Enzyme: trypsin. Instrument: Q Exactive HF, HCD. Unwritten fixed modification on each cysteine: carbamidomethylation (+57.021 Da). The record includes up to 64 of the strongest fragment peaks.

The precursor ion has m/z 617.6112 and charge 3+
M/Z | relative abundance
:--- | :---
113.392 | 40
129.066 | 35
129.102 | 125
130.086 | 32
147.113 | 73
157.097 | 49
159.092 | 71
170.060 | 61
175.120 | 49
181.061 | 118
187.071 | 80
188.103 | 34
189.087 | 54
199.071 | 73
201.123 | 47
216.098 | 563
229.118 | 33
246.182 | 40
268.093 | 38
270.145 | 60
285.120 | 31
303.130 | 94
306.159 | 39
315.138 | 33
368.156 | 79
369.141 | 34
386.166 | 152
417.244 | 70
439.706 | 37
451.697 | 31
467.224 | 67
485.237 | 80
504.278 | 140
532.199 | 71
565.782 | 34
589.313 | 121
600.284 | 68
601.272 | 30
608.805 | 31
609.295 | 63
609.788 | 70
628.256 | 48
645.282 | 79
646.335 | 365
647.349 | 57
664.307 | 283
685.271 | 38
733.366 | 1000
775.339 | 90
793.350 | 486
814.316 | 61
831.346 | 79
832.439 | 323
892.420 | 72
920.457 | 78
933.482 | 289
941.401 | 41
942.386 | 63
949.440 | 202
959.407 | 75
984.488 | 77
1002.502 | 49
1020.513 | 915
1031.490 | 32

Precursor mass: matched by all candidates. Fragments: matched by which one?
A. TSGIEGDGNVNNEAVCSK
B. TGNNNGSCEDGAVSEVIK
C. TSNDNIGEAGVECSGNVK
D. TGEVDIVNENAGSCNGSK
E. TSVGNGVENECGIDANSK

TSNDNIGEAGVECSGNVK, labeled C. Matching b and y ions: 3 for A, 1 for B, 14 for C, 1 for D and 3 for E.

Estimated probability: 0.99
Fragment annotation:
129.102 → y1-H2O
130.086 → y1-NH3
147.113 → y1
189.087 → b2
246.182 → y2
285.120 → b3-H2O
303.130 → b3
417.244 → y4
504.278 → y5
532.199 → b5
628.256 → b6-NH3
645.282 → b6
664.307 → y6
775.339 → y7-H2O
793.350 → y7
814.316 → b8-NH3
831.346 → b8
892.420 → y8
941.401 → b10-H2O
942.386 → b10-NH3
949.440 → y9
959.407 → b10